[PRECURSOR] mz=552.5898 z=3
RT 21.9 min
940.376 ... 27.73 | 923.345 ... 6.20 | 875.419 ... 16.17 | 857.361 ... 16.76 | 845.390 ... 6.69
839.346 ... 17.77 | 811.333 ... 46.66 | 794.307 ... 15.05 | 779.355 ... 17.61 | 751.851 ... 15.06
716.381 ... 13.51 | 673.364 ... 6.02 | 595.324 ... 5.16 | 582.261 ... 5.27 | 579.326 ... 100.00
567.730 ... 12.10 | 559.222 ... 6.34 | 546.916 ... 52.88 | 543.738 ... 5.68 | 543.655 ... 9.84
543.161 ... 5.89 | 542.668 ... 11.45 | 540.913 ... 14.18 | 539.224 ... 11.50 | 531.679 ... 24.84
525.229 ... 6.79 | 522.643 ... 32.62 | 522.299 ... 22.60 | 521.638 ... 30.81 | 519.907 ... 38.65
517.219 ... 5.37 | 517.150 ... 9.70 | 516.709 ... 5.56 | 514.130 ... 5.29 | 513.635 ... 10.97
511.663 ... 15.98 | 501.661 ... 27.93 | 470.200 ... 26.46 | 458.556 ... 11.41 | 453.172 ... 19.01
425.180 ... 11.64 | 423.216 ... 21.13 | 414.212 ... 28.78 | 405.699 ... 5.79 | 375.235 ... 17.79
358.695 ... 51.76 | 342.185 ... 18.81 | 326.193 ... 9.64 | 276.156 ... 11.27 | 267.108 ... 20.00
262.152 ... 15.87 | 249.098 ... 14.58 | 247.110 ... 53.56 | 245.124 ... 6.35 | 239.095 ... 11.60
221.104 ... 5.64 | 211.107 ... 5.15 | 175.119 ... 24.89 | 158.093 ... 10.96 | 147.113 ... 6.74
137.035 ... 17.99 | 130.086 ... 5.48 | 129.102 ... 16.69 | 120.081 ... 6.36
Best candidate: H[+15.9949]EERQDEHGFISR
P(correct): 0.65
Other contenders: n/a
Neutral mass: 1654.748 Da
Explained peaks:
940.376 ... 27.73 [b7] | 923.345 ... 6.20 [b7-NH3] | 875.419 ... 16.17 [unknown] | 857.361 ... 16.76 [unknown] | 845.390 ... 6.69 [unknown]
839.346 ... 17.77 [unknown] | 811.333 ... 46.66 [b6] | 794.307 ... 15.05 [b6-NH3] | 779.355 ... 17.61 [unknown] | 751.851 ... 15.06 [y12^2+]
716.381 ... 13.51 [y6] | 673.364 ... 6.02 [unknown] | 595.324 ... 5.16 [unknown] | 582.261 ... 5.27 [unknown] | 579.326 ... 100.00 [y5]
567.730 ... 12.10 [b9^2+] | 559.222 ... 6.34 [b9-NH3^2+] | 546.916 ... 52.88 [precursor-NH3^3+] | 543.738 ... 5.68 [unknown] | 543.655 ... 9.84 [unknown]
543.161 ... 5.89 [unknown] | 542.668 ... 11.45 [unknown] | 540.913 ... 14.18 [unknown] | 539.224 ... 11.50 [b8^2+] | 531.679 ... 24.84 [unknown]
525.229 ... 6.79 [unknown] | 522.643 ... 32.62 [unknown] | 522.299 ... 22.60 [y4] | 521.638 ... 30.81 [unknown] | 519.907 ... 38.65 [unknown]
517.219 ... 5.37 [unknown] | 517.150 ... 9.70 [unknown] | 516.709 ... 5.56 [unknown] | 514.130 ... 5.29 [unknown] | 513.635 ... 10.97 [unknown]
511.663 ... 15.98 [unknown] | 501.661 ... 27.93 [unknown] | 470.200 ... 26.46 [unknown] | 458.556 ... 11.41 [y11^3+] | 453.172 ... 19.01 [unknown]
425.180 ... 11.64 [unknown] | 423.216 ... 21.13 [y7^2+] | 414.212 ... 28.78 [y7-H2O^2+] | 405.699 ... 5.79 [unknown] | 375.235 ... 17.79 [y3]
358.695 ... 51.76 [y6^2+] | 342.185 ... 18.81 [unknown] | 326.193 ... 9.64 [unknown] | 276.156 ... 11.27 [unknown] | 267.108 ... 20.00 [int EH]
262.152 ... 15.87 [y2] | 249.098 ... 14.58 [int EH-H2O] | 247.110 ... 53.56 [unknown] | 245.124 ... 6.35 [y2-NH3] | 239.095 ... 11.60 [unknown]
221.104 ... 5.64 [unknown] | 211.107 ... 5.15 [unknown] | 175.119 ... 24.89 [y1] | 158.093 ... 10.96 [y1-NH3] | 147.113 ... 6.74 [unknown]
137.035 ... 17.99 [unknown] | 130.086 ... 5.48 [unknown] | 129.102 ... 16.69 [unknown] | 120.081 ... 6.36 [Imm-F]

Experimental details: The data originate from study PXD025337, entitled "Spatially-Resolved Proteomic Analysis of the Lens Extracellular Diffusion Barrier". Organism of origin: Bos taurus. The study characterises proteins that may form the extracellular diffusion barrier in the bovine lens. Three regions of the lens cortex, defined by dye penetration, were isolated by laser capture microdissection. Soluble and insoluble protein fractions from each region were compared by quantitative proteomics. Recorded for this sample: material: lens cortex (laser capture microdissected). Protein digestion was performed with trypsin. Fragmentation was carried out by HCD, with Q Exactive Plus as the instrument.